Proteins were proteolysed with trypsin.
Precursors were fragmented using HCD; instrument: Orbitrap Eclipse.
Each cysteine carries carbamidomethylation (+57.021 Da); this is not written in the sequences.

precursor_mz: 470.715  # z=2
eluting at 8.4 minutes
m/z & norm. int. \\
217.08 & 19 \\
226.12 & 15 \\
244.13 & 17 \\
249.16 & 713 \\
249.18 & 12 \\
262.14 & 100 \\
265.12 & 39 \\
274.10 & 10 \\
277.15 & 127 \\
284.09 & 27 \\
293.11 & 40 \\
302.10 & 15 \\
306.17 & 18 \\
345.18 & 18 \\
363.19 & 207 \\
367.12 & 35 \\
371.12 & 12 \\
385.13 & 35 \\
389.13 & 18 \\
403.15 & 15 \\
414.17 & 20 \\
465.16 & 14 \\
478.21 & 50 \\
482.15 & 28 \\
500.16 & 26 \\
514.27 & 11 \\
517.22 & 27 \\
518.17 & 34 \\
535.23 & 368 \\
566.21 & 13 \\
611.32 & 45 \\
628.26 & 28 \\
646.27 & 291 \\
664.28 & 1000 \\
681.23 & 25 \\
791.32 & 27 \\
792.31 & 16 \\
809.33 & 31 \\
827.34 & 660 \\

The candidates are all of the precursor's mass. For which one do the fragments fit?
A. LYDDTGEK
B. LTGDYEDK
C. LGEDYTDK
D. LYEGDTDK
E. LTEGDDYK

It is D, LYEGDTDK. Matches (b and y ions) = 4 for A, 3 for B, 4 for C, 8 for D and 2 for E.

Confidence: very strong, 99%
Fragment assignments: 217.08 is int(DT); 244.13 is y2-18; 249.16 is a2; 262.14 is y2; 265.12 is int(YE-28); 274.10 is int(GDT); 277.15 is b2; 284.09 is int(EGD-18); 293.11 is int(YE); 302.10 is int(EGD); 345.18 is y3-18; 363.19 is y3; 389.13 is int(GDTD); 403.15 is int(EGDT); 414.17 is y7^2+; 465.16 is int(YEGD); 478.21 is y4; 517.22 is y5-18; 535.23 is y5; 646.27 is y6-18; 664.28 is y6; 809.33 is y7-18; 827.34 is y7